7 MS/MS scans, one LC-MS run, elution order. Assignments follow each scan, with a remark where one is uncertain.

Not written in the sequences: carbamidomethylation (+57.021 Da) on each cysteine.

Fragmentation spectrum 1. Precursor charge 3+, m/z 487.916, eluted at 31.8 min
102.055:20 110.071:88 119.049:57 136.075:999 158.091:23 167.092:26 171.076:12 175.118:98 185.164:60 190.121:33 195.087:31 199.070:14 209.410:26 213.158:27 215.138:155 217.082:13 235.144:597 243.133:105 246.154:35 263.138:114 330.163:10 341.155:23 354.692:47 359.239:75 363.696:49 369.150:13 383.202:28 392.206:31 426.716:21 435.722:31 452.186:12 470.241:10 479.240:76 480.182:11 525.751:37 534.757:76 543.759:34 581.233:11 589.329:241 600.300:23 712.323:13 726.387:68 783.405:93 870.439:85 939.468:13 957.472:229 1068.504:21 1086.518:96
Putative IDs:
1) YVIESSGHTELAR (very strong, 99%)
From protein: Synaptopodin (SYNPO, A0ABI7YHV3)
Neutral mass: 1460.726 Da
Interpreted peaks:
imm(E)	102.055
imm(H)	110.071
imm(Y)	136.075
y1-NH3	158.091
GH-CO internal	167.092
y1	175.118
VI-CO internal	185.164
GH internal	195.087
ES-H2O internal	199.070
VI internal	213.158
IE-CO internal	215.138
ES internal	217.082
a2	235.144
IE internal	243.133
y2	246.154
b2	263.138
IES internal	330.163
y6-H2O++	354.692
y3	359.239
y6++	363.696
SSGH internal	369.150
y7-H2O++	383.202
y7++	392.206
y8-H2O++	426.716
y8++	435.722
y9-H2O++	470.241
y9++	479.240
y10-H2O++	534.757
y10++	543.759
y5	589.329
y11++	600.300
y6	726.387
y7	783.405
y8	870.439
y9-H2O	939.468
y9	957.472
y10-H2O	1068.504
y10	1086.518

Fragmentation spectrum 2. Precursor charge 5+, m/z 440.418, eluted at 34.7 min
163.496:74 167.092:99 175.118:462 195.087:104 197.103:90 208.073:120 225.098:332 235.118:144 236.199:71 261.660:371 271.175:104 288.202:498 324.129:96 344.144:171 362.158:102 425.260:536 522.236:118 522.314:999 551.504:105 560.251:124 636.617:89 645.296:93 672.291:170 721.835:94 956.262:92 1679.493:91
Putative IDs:
1) SHHGEHERPEFVAYPHLR (strong, 90%)
From protein: Cytochrome c oxidase polypeptide VIa (A0ABI8A0V8)
Neutral mass: 2197.054 Da
Interpreted peaks:
HG-CO internal	167.092
y1	175.118
HG internal	195.087
a2	197.103
b2	225.098
PH internal	235.118
y4++	261.660
y2-NH3	271.175
y2	288.202
HGE internal	324.129
b3-H2O	344.144
b3	362.158
y3	425.260
y4	522.314
b11++	672.291
b12++	721.835

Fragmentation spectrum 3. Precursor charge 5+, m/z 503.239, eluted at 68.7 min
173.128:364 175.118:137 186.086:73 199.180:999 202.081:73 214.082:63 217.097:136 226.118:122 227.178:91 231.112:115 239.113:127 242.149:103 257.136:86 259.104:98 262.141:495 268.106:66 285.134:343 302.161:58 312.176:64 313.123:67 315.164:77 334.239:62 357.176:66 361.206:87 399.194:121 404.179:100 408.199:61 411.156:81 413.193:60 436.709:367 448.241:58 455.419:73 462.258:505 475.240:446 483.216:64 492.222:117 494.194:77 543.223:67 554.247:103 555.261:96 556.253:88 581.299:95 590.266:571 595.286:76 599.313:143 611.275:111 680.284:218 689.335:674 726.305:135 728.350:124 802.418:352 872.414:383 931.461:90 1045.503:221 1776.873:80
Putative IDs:
1) LIQFHFHWGSSDGQGSEHTVDK (strong, 90%)
From protein: Carbonic anhydrase (CA2, A0ABI7XXQ5)
Neutral mass: 2511.159 Da
Interpreted peaks:
a2	199.180
b2	227.178
y2	262.141
y3	361.206
y7-H2O++	399.194
y7++	408.199
QFH internal	413.193
y8++	436.709
y4	462.258
y9-NH3++	492.222
y5-H2O	581.299
y5	599.313
y6	728.350
y8	872.414

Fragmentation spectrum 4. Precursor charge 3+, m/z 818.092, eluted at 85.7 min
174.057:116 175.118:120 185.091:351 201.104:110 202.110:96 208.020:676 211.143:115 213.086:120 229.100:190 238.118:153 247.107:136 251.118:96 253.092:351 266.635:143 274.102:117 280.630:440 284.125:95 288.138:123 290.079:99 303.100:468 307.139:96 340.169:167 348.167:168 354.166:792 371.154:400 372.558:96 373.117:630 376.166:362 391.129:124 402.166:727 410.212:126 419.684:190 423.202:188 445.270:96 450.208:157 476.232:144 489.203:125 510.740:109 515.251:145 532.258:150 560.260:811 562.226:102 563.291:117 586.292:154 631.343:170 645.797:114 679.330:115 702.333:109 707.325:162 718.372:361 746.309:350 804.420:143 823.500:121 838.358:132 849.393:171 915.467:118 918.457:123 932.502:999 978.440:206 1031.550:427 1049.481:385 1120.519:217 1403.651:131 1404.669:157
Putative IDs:
1) IPQSHIQQVCETVLTSGENLAK (strong, 90%)
From protein: Glutathione S-transferase LANCL1 (LANCL1, A0ABI7Z5W9)
Neutral mass: 2451.254 Da
Interpreted peaks:
b2	211.143
SGE internal	274.102
CET-H2O internal	373.117
CET internal	391.129
y8++	410.212
y4	445.270
PQSH internal	450.208
b5	563.291
y6	631.343
b12-H2O++	702.333
y7	718.372
b7	804.420
b8-NH3	915.467
b8	932.502
b9	1031.550
b12-H2O	1403.651
b12-NH3	1404.669

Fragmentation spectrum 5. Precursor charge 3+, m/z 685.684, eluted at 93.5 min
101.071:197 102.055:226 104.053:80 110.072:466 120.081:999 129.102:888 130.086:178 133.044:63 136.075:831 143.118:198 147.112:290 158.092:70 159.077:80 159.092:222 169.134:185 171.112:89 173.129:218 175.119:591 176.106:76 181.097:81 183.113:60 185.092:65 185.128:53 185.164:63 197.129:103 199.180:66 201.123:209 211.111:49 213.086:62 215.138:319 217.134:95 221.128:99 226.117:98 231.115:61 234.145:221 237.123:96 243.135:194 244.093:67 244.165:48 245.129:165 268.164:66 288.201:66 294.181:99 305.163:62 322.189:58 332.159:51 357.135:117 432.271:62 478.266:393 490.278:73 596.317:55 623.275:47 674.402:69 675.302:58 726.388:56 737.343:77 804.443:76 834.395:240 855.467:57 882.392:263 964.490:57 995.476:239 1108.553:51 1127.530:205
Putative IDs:
1) GSVHSLDADLLLPSGDPFSK (strong, 90%)
From protein: Rabaptin, RAB GTPase binding effector protein 1 (RABEP1, A0ABI7YL31)
Neutral mass: 2054.030 Da
Interpreted peaks:
imm(H)	110.072
imm(F)	120.081
y1-H2O	129.102
y1-NH3	130.086
y1	147.112
b3-H2O	226.117
y2	234.145
PFS internal	332.159
y4	478.266
y7	737.343
y8	834.395
b9	882.392
b10	995.476
b11	1108.553

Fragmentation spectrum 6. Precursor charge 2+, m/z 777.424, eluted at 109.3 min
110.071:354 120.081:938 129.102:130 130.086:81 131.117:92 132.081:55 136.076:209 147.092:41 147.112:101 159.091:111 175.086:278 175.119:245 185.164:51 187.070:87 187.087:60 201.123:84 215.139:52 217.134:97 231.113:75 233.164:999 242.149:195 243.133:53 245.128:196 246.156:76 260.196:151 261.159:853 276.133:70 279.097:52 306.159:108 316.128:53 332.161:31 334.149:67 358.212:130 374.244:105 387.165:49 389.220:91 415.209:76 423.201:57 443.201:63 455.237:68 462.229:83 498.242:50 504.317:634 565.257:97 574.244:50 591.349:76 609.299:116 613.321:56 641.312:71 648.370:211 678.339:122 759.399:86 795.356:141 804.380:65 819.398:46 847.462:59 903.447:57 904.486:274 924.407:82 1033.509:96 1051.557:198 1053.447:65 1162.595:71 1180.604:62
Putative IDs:
1) FLIAHNPTNATLNK (weak, 40%)
2) PFKLYLQRNSMR picked at isotope +1 (very weak, 25%)
3) FLIAHNPTNATNLK (very weak, 10%)
Neutral mass: 1552.833 Da
Interpreted peaks, assuming the first:
imm(H)	110.071
imm(F)	120.081
y1-H2O	129.102
y1-NH3	130.086
y1	147.112
a2	233.164
b2	261.159
b3	374.244
b11-H2O	1162.595
b11	1180.604
Another precursor seems to contribute: AFVHWYVGEGMEEGEFSEAR/3 at m/z 777.34, with y1 175.119, y2 246.156, b4 455.237, y4 462.229, y5 609.299, b6 804.380, b7 903.447, y8 924.407, y9 1053.447

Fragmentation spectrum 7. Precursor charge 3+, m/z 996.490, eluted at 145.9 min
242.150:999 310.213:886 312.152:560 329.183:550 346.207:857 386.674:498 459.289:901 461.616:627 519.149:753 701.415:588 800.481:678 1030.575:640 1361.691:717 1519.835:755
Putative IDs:
1) CDQDAQNPLSAGLQGASLMETVELLQAK (weak, 60%)
Neutral mass: 2986.448 Da
Interpreted peaks:
LQ internal	242.150
y3-NH3	329.183
y3	346.207
y4	459.289
b4	519.149
y6	701.415
y7	800.481
y9	1030.575

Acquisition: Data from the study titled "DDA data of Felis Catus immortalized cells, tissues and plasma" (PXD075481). Source organism: Felis catus. The sample: material: brain tissue; health: healthy. Digested with trypsin. The measurements used Q Exactive HF as the mass spectrometer and HCD for fragmentation.